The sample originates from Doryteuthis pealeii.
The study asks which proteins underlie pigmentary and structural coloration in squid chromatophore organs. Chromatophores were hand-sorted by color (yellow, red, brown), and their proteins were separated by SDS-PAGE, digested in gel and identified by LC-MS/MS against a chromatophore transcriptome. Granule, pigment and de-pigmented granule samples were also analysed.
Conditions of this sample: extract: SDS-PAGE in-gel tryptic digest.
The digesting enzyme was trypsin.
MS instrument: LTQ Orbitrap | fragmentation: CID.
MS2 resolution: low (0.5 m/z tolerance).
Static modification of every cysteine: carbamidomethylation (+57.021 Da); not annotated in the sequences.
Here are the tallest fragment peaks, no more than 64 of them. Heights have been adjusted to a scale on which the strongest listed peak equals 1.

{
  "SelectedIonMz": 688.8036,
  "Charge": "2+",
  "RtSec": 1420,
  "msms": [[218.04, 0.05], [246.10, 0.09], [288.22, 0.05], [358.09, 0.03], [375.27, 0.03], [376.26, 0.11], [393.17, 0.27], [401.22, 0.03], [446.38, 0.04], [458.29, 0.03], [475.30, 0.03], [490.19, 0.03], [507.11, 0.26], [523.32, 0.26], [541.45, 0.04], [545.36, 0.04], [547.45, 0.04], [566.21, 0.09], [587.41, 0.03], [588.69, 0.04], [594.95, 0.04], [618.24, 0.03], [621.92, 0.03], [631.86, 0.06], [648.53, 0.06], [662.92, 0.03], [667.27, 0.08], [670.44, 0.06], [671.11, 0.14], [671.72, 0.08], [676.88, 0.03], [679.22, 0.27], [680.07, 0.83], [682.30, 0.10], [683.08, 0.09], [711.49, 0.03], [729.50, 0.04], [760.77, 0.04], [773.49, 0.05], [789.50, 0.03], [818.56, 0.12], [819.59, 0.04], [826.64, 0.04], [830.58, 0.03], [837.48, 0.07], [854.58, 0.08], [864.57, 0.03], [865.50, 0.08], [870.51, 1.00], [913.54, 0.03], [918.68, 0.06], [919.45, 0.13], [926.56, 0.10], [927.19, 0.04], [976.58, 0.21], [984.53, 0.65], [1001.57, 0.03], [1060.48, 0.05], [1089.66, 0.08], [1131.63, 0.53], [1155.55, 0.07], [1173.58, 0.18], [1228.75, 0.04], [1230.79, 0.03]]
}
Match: NMFNPSYFSNR (0.99)
Formula: C61H85N17O18S; Calculated mass: 1375.5979 Da; Error: -3.8 ppm; Matched intensity: 61%; Bonds covered: 7 of 10; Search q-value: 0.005; Measured neutral mass: 1375.593 Da; Stretches of unproven order: S6-Y7, S9-R11
Assignments: 376.26 is y3, 523.32 is y4, 773.49 is y6, 870.51 is y7, 984.53 is y8, 1131.63 is y9, 566.21 is y9++, 631.86 is y10++, 246.10 is b2, 393.17 is b3, 507.11 is b4, 854.58 is b7, 1001.57 is b8, 375.27 is b3-H2O, 490.19 is b4-NH3, 587.41 is b5-NH3, 837.48 is b7-NH3, 1060.48 is a9, 680.07 is precursor-H2O++